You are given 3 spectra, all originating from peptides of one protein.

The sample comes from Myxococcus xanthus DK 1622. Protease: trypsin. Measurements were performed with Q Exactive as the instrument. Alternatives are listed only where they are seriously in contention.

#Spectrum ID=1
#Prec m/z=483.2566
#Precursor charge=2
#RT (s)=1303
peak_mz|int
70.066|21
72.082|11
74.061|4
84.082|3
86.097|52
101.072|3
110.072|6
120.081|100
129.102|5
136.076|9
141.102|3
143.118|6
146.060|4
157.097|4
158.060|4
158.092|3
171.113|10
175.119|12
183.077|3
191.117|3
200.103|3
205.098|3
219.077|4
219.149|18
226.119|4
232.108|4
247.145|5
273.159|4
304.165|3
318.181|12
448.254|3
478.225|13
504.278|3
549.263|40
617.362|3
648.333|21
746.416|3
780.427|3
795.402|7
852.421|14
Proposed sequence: LGFVASSER
Est. probability: 99%
Annotated peaks: imm. V = 72.082, imm. L/I = 86.097, imm. F = 120.081, a2 = 143.118, y1-NH3 = 158.092, b2 = 171.113, y1 = 175.119, int GF = 205.098, int FV-CO = 219.149, int FV = 247.145, y2 = 304.165, b3 = 318.181, y4 = 478.225, y5 = 549.263, y6 = 648.333, y7 = 795.402, y8 = 852.421

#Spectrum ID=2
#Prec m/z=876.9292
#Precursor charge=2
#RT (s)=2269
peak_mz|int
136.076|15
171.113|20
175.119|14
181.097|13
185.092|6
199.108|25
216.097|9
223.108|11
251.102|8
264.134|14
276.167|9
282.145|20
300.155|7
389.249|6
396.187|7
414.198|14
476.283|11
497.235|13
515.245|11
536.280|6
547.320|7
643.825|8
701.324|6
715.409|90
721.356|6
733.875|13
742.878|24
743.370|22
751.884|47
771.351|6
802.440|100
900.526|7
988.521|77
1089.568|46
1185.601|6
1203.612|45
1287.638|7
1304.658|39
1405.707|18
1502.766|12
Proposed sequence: YSPTTNTWSPAASLTR
Est. probability: 99%
Annotated peaks: imm. Y = 136.076, int PT-CO = 171.113, y1 = 175.119, int PT-H2O = 181.097, int SP = 185.092, int PT = 199.108, int TN = 216.097, a2 = 223.108, b2 = 251.102, y2 = 276.167, int PTT-H2O = 282.145, int PTT = 300.155, y3 = 389.249, int PTTN = 414.198, y4 = 476.283, int PTTNT = 515.245, y10-H2O++ = 536.280, y5 = 547.320, y12-H2O++ = 643.825, int PTTNTW = 701.324, y7 = 715.409, y14-H2O++ = 742.878, y14-NH3++ = 743.370, y14++ = 751.884, y8 = 802.440, y9 = 988.521, y10 = 1089.568, y11-H2O = 1185.601, y11 = 1203.612, y12-NH3 = 1287.638, y12 = 1304.658, y13 = 1405.707, y14 = 1502.766

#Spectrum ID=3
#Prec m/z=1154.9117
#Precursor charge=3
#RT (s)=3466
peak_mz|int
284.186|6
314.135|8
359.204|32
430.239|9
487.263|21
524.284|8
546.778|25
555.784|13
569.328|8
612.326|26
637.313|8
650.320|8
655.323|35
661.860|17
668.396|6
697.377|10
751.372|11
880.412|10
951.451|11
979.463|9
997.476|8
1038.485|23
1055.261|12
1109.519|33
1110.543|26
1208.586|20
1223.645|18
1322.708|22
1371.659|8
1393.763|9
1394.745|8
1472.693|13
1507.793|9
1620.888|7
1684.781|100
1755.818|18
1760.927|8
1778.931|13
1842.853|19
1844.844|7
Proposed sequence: HTATLMPSGTLLVAGGLSAPDTYVASAETYGAPSR
Est. probability: 99%
Annotated peaks: int PDT = 314.135, y3 = 359.204, y4 = 430.239, y5 = 487.263, b5 = 524.284, b11-H2O++ = 546.778, b11++ = 555.784, int PSGTLL = 569.328, b12++ = 612.326, b6-H2O = 637.313, y6 = 650.320, b6 = 655.323, b13++ = 661.860, b14++ = 697.377, y7 = 751.372, y8 = 880.412, y9 = 951.451, b10-H2O = 979.463, b10 = 997.476, y10 = 1038.485, y11 = 1109.519, y12 = 1208.586, b12 = 1223.645, b13 = 1322.708, y13 = 1371.659, b14 = 1393.763, y14 = 1472.693, b16 = 1507.793, b17 = 1620.888, y16 = 1684.781, y17 = 1755.818, b19-H2O = 1760.927, b19 = 1778.931, y18 = 1842.853

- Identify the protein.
  Kelch motif/HYR domain protein (MXAN_6245, Q1CYZ9).

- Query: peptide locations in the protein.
  LGFVASSER (312-320), YSPTTNTWSPAASLTR (703-718), HTATLMPSGTLLVAGGLSAPDTYVASAETYGAPSR (868-902).

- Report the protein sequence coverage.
  4% of the sequence (60 out of 1339 residues).